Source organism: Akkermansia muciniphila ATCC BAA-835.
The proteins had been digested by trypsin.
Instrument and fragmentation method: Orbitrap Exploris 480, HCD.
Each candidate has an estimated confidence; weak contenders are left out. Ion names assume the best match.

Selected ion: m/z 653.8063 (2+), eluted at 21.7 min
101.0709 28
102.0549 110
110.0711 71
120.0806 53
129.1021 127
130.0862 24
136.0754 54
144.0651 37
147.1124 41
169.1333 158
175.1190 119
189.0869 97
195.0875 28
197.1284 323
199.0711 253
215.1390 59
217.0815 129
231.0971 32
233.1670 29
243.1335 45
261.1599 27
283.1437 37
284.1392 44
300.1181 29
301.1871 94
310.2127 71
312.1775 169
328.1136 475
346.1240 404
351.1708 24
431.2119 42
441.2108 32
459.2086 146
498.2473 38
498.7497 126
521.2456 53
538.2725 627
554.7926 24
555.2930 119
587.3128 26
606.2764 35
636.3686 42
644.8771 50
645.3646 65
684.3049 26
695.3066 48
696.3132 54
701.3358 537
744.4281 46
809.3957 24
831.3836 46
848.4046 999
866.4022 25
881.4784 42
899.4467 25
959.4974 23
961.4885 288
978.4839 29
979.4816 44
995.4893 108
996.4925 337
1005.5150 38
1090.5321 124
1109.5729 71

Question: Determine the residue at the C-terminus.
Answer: It is arginine (R).

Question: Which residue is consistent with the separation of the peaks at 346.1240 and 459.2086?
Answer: It works out to 113.0846, which fits leucine or isoleucine (L/I) (residue mass 113.0841).

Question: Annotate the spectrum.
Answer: 175.1190: y1, 312.1775: y2, 538.2725: y4, 701.3358: y5, 351.1708: y5²⁺, 848.4046: y6, 961.4885: y7, 1090.5321: y8, 217.0815: b2, 346.1240: b3, 459.2086: b4, 606.2764: b5, 521.2456: y4-NH3, 684.3049: y5-NH3, 831.3836: y6-NH3, 199.0711: b2-H2O, 328.1136: b3-H2O, 189.0869: a2, 431.2119: a4, 215.1390: int. EI-CO, 231.0971: int. TE, 233.1670: int. IF-CO, 243.1335: int. EI, 261.1599: int. IF, 102.0549: imm E, 110.0711: imm H, 120.0806: imm F, 136.0754: imm Y

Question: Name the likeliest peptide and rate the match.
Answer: DTEIFYPEHR
Probability: 0.99
Competing matches: none in contention

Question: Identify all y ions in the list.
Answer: y1, y2, y4, y5, y6, y7 and y8.

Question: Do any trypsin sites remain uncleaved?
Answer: No missed cleavages.